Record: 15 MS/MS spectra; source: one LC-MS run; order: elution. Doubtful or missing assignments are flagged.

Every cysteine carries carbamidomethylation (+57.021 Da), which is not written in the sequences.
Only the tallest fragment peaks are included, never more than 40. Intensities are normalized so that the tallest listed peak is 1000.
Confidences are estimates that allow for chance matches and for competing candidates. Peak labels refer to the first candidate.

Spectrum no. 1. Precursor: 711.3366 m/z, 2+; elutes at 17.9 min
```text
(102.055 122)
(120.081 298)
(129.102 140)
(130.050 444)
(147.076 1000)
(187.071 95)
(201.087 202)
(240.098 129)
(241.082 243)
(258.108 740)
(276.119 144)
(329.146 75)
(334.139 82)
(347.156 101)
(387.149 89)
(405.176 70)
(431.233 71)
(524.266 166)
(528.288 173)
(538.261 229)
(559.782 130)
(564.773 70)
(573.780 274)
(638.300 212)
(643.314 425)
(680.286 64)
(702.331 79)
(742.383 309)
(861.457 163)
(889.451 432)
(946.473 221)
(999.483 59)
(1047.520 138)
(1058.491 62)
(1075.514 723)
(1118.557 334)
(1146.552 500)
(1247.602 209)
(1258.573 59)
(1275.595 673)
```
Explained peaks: 147.08 y_1, 276.12 y_2, 347.16 y_3, 680.29 y_6, 528.29 b_4, 643.31 b_5, 742.38 b_6, 889.45 b_7, 946.47 b_8, 1075.51 b_9, 538.26 b_9(2+), 1146.55 b_10, 573.78 b_10(2+), 1275.60 b_11, 638.30 b_11(2+), 130.05 y_1-17, 258.11 y_2-18, 329.15 y_3-18, 1058.49 b_9-17, 564.77 b_10-18(2+), 1258.57 b_11-17, 861.46 a_7, 1047.52 a_9, 1118.56 a_10, 1247.60 a_11, 702.33 precursor-18(2+), 187.07 internal-GE, 201.09 internal-EA, 334.14 internal-FGE, 387.15 internal-GEAE, 405.18 internal-FGEA, 102.06 Imm-E, 120.08 Imm-F
Possible identities:
#1 RKQN[Deamidated]DVFGEAEQ, probability 0.65
#2 RKQ[Deamidated]NDVFGEAEQ, probability 0.25
Neutral mass: 1420.659 Da

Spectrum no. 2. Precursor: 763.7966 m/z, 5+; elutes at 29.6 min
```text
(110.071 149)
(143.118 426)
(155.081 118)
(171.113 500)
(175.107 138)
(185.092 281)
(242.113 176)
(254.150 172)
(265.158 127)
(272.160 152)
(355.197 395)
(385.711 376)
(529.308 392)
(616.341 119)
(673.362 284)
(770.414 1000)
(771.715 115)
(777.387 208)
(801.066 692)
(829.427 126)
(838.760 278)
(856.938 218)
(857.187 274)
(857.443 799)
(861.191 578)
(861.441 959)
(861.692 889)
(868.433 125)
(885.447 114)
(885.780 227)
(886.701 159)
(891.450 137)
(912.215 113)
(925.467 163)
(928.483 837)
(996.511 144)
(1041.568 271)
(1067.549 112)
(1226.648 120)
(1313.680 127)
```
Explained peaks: 529.31 y_5, 265.16 y_5(2+), 616.34 y_6, 673.36 y_7, 770.41 y_8, 385.71 y_8(2+), 857.44 y_9, 928.48 y_10, 1041.57 y_11, 1226.65 y_13, 1313.68 y_14, 1067.55 y_33(3+), 171.11 b_2, 272.16 b_3, 254.15 b_3-18, 355.20 b_4-18, 143.12 a_2, 155.08 internal-PG, 185.09 internal-SP, 242.11 internal-PGS, 110.07 Imm-H
Possible identities:
#1 VATTPGSPSLGRHPGAHQGNLASGLHSNAIASPGSPSLGR picked at isotope +1, probability 0.90
Chemical formula: C161H261N55O53
Neutral mass: 3813.947 Da (M+1 peak)

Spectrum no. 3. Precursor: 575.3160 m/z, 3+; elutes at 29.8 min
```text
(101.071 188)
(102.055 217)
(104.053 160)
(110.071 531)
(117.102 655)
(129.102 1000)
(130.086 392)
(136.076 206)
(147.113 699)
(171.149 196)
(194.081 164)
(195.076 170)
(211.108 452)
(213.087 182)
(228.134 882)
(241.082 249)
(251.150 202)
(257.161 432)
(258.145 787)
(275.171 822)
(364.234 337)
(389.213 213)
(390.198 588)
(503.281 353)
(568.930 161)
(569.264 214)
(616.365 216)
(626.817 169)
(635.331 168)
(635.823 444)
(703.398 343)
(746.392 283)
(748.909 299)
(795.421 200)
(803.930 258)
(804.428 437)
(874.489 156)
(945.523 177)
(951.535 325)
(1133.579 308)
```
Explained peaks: 147.11 y_1, 275.17 y_2, 390.20 y_3, 503.28 y_4, 616.37 y_5, 703.40 y_6, 1133.58 y_10, 635.82 y_11(2+), 748.91 y_13(2+), 228.13 b_2, 129.10 y_1-18, 130.09 y_1-17, 257.16 y_2-18, 258.15 y_2-17, 626.82 y_11-18(2+), 803.93 y_14-18(2+), 804.43 y_14-17(2+), 211.11 b_2-17, 251.15 internal-LH, 364.23 internal-LLH, 101.07 Imm-Q, 110.07 Imm-H
Possible identities:
#1 VQLLHSQNTSLIN[Deamidated]QK, probability 0.95
Chemical formula: C74H126N22O25
Precursor mass error: -0.2 ppm
Neutral mass: 1722.926 Da

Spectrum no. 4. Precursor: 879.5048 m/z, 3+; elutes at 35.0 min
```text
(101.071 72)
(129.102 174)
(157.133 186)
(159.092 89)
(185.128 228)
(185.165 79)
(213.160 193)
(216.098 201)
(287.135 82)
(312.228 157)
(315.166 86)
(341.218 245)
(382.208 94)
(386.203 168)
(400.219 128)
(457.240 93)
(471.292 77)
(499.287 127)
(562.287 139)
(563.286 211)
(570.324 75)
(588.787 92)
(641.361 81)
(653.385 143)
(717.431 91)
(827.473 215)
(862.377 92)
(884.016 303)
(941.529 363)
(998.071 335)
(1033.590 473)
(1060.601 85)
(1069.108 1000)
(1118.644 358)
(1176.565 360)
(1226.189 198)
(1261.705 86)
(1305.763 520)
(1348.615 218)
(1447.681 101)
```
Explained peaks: 341.22 y_3, 1305.76 y_12, 653.39 y_12(2+), 717.43 y_13(2+), 827.47 y_15(2+), 884.02 y_16(2+), 941.53 y_17(2+), 998.07 y_18(2+), 1033.59 y_19(2+), 1069.11 y_20(2+), 1118.64 y_21(2+), 1226.19 y_23(2+), 1261.71 y_24(2+), 185.13 b_2, 400.22 b_4, 499.29 b_5, 570.32 b_6, 641.36 b_7, 129.10 y_1-18, 1060.60 y_20-17(2+), 382.21 b_4-18, 157.13 a_2, 471.29 a_5, 216.10 internal-SQ, 287.14 internal-ASQ, 315.17 internal-SQV, 386.20 internal-ASQV, 101.07 Imm-Q
Possible identities:
#1 IASQVAALDLGYKPGVEAIRKNPPK picked at isotope +1, probability 0.99
Chemical formula: C119H199N33O34
Neutral mass: 2635.493 Da (M+1 peak)

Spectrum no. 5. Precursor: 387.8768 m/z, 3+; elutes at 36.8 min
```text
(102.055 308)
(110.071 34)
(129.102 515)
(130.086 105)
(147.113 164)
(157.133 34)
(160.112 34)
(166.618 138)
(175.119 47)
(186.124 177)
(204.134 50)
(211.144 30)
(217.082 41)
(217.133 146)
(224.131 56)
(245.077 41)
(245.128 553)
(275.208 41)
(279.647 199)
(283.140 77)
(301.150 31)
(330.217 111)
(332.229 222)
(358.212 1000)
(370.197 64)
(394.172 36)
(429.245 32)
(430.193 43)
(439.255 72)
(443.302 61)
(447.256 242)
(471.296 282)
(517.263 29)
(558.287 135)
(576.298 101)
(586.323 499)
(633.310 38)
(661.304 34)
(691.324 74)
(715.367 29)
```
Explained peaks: 147.11 y_1, 275.21 y_2, 332.23 y_3, 166.62 y_3(2+), 447.26 y_4, 224.13 y_4(2+), 576.30 y_5, 586.32 b_5, 715.37 b_6, 129.10 y_1-18, 130.09 y_1-17, 429.25 y_4-18, 558.29 y_5-18, 279.65 y_5-18(2+), 102.06 a_1, 301.15 internal-DGK, 358.21 internal-FIP, 430.19 internal-Q[Deamidated]DGK
Possible identities:
#1 EVFIPQ[Deamidated]DGKK, probability 0.98
Chemical formula: C53H84N12O17
Precursor mass error: +0.7 ppm
Neutral mass: 1160.609 Da

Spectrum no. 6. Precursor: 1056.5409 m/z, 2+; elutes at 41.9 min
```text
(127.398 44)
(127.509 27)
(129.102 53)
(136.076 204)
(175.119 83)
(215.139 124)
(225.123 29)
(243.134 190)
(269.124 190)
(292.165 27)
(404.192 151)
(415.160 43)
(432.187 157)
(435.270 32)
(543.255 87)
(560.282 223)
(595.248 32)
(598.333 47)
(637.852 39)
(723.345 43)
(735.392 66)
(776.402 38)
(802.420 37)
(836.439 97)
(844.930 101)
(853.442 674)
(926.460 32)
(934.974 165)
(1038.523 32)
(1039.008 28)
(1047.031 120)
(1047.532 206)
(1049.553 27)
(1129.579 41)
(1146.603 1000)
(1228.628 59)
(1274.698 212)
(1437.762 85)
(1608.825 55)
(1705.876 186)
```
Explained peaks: 175.12 y_1, 435.27 y_3, 598.33 y_4, 735.39 y_5, 836.44 y_6, 1049.55 y_8, 1146.60 y_9, 1274.70 y_10, 637.85 y_10(2+), 1437.76 y_11, 776.40 y_12(2+), 1608.83 y_13, 1705.88 y_14, 853.44 y_14(2+), 934.97 y_15(2+), 243.13 b_2, 1129.58 y_9-17, 844.93 y_14-17(2+), 926.46 y_15-17(2+), 225.12 b_2-18, 215.14 a_2, 1047.03 precursor-18(2+), 1047.53 precursor-17(2+), 269.12 internal-PGN, 292.17 internal-YK, 432.19 internal-YPGN, 560.28 internal-PGNYK, 136.08 Imm-Y
Possible identities:
#1 ELYPGNYKPNVTHYFLR picked at isotope +1, probability 0.99
Chemical formula: C100H143N25O26
Neutral mass: 2111.067 Da (M+1 peak)

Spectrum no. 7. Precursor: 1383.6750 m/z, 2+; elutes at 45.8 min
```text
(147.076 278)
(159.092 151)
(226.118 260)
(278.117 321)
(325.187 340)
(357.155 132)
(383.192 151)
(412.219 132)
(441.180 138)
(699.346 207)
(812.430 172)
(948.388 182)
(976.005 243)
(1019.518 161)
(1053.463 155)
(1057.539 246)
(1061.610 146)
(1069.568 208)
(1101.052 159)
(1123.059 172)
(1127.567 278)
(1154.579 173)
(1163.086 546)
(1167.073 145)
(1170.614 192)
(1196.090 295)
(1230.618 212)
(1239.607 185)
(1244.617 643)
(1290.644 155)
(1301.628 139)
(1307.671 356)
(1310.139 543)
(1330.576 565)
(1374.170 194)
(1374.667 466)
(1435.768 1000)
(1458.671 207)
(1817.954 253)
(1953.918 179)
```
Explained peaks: 147.08 y_1, 278.12 y_2, 441.18 y_3, 948.39 y_7, 1330.58 y_11, 1458.67 y_12, 1953.92 y_16, 1196.09 y_20(2+), 1239.61 y_21(2+), 699.35 b_6, 812.43 b_7, 1069.57 b_9, 1170.61 b_10, 1307.67 b_11, 1435.77 b_12, 1817.95 b_16, 1127.57 b_19(2+), 1163.09 b_20(2+), 1244.62 b_21(2+), 1310.14 b_22(2+), 357.16 b_3-18, 1290.64 b_11-17, 1154.58 b_20-17(2+), 1301.63 b_22-17(2+), 1374.17 precursor-18(2+), 1374.67 precursor-17(2+), 226.12 internal-PQ, 325.19 internal-PQV, 383.19 internal-PLGD, 412.22 internal-SPQV, 159.09 Imm-W
Possible identities:
#1 WTSPQVIKETHKPLGDWSYAYMQ picked at isotope +1, probability 0.99
Chemical formula: C128H185N31O36S
Neutral mass: 2765.335 Da (M+1 peak)

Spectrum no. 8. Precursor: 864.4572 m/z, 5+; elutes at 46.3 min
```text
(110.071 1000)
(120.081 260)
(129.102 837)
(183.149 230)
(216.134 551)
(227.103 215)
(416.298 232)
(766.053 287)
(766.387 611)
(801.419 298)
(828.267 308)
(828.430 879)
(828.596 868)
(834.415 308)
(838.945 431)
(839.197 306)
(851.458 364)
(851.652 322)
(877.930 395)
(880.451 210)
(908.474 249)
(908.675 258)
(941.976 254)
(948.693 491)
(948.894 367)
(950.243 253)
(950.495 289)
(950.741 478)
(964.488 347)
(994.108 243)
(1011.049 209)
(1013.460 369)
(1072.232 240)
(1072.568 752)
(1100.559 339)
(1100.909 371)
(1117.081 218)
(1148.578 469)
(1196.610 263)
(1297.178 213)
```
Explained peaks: no assignments
Possible identities: no confident match
Neutral mass: 4317.250 Da

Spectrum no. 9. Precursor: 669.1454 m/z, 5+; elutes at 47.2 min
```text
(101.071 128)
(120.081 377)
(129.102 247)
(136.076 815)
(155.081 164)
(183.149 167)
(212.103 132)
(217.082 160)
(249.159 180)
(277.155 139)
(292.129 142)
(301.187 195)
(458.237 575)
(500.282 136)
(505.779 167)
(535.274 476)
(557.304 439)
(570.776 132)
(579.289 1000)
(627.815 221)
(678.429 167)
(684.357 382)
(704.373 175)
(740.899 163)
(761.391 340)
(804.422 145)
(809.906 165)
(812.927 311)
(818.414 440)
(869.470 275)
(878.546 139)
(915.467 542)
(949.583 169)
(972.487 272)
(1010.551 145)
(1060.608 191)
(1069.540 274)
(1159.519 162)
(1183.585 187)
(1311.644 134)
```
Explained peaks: 301.19 y_3, 500.28 y_5, 557.30 y_6, 704.37 y_7, 761.39 y_8, 818.41 y_9, 915.47 y_10, 458.24 y_10(2+), 972.49 y_11, 1069.54 y_12, 535.27 y_12(2+), 1183.59 y_14, 1311.64 y_16, 579.29 b_9(2+), 627.82 b_10(2+), 684.36 b_11(2+), 740.90 b_12(2+), 812.93 b_14(2+), 869.47 b_15(2+), 129.10 y_1-18, 570.78 b_9-17(2+), 155.08 internal-GP, 212.10 internal-NP, 249.16 internal-LY-28, 277.16 internal-LY, 292.13 internal-YQ, 101.07 Imm-Q, 120.08 Imm-F, 136.08 Imm-Y
Possible identities:
#1 RKELEQVCNPIISGLYQGAGGPGPGGFGAQGPK picked at isotope +2, probability 0.99
Chemical formula: C146H231N43O45S
Neutral mass: 3340.691 Da (M+2 peak)

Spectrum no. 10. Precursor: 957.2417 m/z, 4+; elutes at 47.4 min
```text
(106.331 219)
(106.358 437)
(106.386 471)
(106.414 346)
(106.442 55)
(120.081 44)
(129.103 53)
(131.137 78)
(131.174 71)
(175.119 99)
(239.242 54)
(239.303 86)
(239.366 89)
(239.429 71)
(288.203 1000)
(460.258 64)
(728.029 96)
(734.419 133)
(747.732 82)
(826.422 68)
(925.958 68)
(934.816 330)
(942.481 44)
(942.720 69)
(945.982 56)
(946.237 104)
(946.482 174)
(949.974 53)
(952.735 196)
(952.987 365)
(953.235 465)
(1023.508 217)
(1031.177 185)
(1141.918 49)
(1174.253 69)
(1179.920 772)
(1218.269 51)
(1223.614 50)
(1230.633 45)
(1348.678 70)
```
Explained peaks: 175.12 y_1, 288.20 y_2, 734.42 y_6, 1023.51 y_9, 1348.68 y_12, 1223.61 y_32(3+), 460.26 b_7(2+), 728.03 b_18(3+), 826.42 b_21(3+), 934.82 b_24(3+), 1031.18 b_27(3+), 1179.92 b_31(3+), 1230.63 b_21-17(2+), 952.74 precursor-17(4+), 120.08 Imm-F, 952.99 precursor-17(4+) M+1, 953.24 precursor-17(4+) M+2
Possible identities:
#1 RFKETTRPFSNECLGTTRPVVPIDSSDFALDIR picked at isotope +1, probability 0.90
Chemical formula: C167H266N48O53S
Neutral mass: 3824.938 Da (M+1 peak)

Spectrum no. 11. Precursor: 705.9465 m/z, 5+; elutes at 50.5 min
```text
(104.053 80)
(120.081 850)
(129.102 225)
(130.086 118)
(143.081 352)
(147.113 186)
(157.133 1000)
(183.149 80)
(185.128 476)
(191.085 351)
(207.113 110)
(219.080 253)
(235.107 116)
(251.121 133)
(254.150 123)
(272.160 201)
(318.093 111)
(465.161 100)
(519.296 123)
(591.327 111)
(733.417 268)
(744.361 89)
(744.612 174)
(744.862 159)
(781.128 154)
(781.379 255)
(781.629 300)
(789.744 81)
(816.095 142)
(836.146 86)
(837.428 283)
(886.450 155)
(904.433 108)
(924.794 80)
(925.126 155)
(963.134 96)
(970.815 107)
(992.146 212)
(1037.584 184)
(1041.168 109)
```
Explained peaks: 147.11 y_1, 1037.58 y_11, 519.30 y_11(2+), 733.42 y_15(2+), 837.43 y_24(3+), 886.45 y_25(3+), 924.79 y_26(3+), 963.13 y_27(3+), 992.15 y_28(3+), 1041.17 y_29(3+), 185.13 b_2, 272.16 b_3, 129.10 y_1-18, 130.09 y_1-17, 254.15 b_3-18, 157.13 a_2, 191.09 internal-SM-28, 207.11 internal-FS-28, 219.08 internal-SM, 235.11 internal-FS, 318.09 internal-SDD, 465.16 internal-FSDD, 104.05 Imm-M, 120.08 Imm-F, 925.13 y_26(3+) M+1
Possible identities:
#1 ALSMFSDDFGSFM[Oxidation]RPHSEPLAFPARPGGAGNIK picked at isotope +2, probability 0.65
#2 ALSM[Oxidation]FSDDFGSFMRPHSEPLAFPARPGGAGNIK picked at isotope +2, probability 0.20
Neutral mass: 3524.696 Da (M+2 peak)

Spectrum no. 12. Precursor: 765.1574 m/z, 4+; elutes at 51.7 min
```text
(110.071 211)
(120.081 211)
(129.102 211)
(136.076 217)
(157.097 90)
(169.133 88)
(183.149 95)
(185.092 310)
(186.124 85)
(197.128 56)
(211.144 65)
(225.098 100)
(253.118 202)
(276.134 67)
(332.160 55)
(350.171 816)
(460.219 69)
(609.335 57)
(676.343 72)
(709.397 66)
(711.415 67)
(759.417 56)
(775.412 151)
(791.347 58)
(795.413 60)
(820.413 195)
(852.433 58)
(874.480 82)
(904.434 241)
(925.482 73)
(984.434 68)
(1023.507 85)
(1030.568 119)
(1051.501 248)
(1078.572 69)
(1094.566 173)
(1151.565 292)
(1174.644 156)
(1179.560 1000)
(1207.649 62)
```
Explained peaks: 676.34 y_5, 775.41 y_6, 874.48 y_7, 1094.57 y_9, 1207.65 y_10, 709.40 y_12(2+), 225.10 b_2, 609.34 b_6, 795.41 b_7, 852.43 b_8, 820.41 b_16(2+), 925.48 b_18(2+), 129.10 y_1-18, 711.42 y_6-64, 1030.57 y_9-64, 110.07 Imm-H, 136.08 Imm-Y
Possible identities:
#1 HSITLGWGKPVYDGGAPIIGYVVEM[Oxidation]RPK picked at isotope +1, probability 0.85
Chemical formula: C141H218N36O38S
Neutral mass: 3056.600 Da (M+1 peak)

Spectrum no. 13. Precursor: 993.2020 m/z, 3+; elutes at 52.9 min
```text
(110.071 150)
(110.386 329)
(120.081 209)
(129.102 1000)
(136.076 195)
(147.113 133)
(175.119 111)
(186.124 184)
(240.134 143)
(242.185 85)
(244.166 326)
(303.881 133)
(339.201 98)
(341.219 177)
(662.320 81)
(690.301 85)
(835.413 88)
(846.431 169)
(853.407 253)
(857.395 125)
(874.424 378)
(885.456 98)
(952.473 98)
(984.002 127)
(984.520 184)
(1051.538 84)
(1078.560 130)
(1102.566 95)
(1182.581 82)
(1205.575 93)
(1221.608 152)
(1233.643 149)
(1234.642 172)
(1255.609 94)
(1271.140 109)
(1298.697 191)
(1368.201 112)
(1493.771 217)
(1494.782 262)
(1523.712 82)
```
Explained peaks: 147.11 y_1, 244.17 y_2, 853.41 y_7, 952.47 y_8, 1051.54 y_9, 1182.58 y_10, 1493.77 y_13, 242.19 b_2, 885.46 b_8, 984.52 b_9, 129.10 y_1-18, 835.41 y_7-18, 136.08 Imm-Y, 1494.78 y_13 M+1
Possible identities:
#1 IKTADQDLVVDVGKPLTMVVPYDAYPK picked at isotope +2, probability 0.90
Chemical formula: C136H219N31O41S
Neutral mass: 2976.584 Da (M+2 peak)

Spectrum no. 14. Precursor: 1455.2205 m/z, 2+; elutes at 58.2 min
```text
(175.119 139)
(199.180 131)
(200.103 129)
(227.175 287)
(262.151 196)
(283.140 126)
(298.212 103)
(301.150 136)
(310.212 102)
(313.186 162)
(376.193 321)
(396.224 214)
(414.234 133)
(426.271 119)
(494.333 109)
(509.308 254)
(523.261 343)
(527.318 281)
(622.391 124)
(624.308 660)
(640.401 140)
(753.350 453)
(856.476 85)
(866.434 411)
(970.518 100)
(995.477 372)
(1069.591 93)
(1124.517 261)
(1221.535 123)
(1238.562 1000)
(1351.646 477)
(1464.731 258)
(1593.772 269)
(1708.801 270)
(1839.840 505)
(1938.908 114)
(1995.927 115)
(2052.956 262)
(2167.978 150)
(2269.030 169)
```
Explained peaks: 175.12 y_1, 262.15 y_2, 376.19 y_3, 523.26 y_4, 624.31 y_5, 753.35 y_6, 866.43 y_7, 995.48 y_8, 1124.52 y_9, 1238.56 y_10, 1351.65 y_11, 1464.73 y_12, 1593.77 y_13, 1708.80 y_14, 1839.84 y_15, 1938.91 y_16, 1995.93 y_17, 2052.96 y_18, 2167.98 y_19, 2269.03 y_20, 227.18 b_2, 298.21 b_3, 426.27 b_4, 527.32 b_5, 640.40 b_6, 856.48 b_8, 970.52 b_10, 1069.59 b_11, 1221.54 y_10-17, 509.31 b_5-18, 622.39 b_6-18, 199.18 a_2, 200.10 internal-AQ, 283.14 internal-AQT-18, 301.15 internal-AQT, 313.19 internal-LAQ, 414.23 internal-LAQT
Possible identities:
#1 ILAQTLTDGGVMDELINEELETFNSR picked at isotope +1, probability 0.99
Chemical formula: C124H202N32O46S
Neutral mass: 2908.426 Da (M+1 peak)

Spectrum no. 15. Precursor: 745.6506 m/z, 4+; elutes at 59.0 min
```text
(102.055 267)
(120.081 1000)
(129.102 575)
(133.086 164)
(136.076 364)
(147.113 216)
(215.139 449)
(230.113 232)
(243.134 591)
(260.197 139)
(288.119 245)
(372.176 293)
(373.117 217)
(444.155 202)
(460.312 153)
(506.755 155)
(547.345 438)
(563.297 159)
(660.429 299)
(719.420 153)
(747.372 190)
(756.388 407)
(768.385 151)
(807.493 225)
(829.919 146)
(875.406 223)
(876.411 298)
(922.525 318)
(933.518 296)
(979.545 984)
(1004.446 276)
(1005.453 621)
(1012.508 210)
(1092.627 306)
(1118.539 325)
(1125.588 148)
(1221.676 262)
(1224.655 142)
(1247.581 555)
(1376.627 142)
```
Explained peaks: 147.11 y_1, 260.20 y_2, 460.31 y_4, 547.35 y_5, 660.43 y_6, 807.49 y_7, 922.53 y_8, 979.55 y_9, 1092.63 y_10, 1221.68 y_11, 230.11 b_2, 1012.51 b_10, 506.76 b_10(2+), 1125.59 b_11, 563.30 b_11(2+), 1224.66 b_12, 756.39 b_15(2+), 829.92 b_16(2+), 129.10 y_1-18, 215.14 internal-EL-28, 243.13 internal-EL, 288.12 internal-TAD, 102.06 Imm-E, 120.08 Imm-F
Possible identities:
#1 TQKPGESGINIVTADFVELGDFISTVIK picked at isotope +1, probability 0.99
Chemical formula: C134H216N32O44
Neutral mass: 2978.573 Da (M+1 peak)

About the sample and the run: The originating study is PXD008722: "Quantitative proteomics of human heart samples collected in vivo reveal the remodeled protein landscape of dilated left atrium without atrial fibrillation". The sample was obtained from Homo sapiens. The digesting enzyme was trypsin. The measurements used Q Exactive as the mass spectrometer and HCD for fragmentation.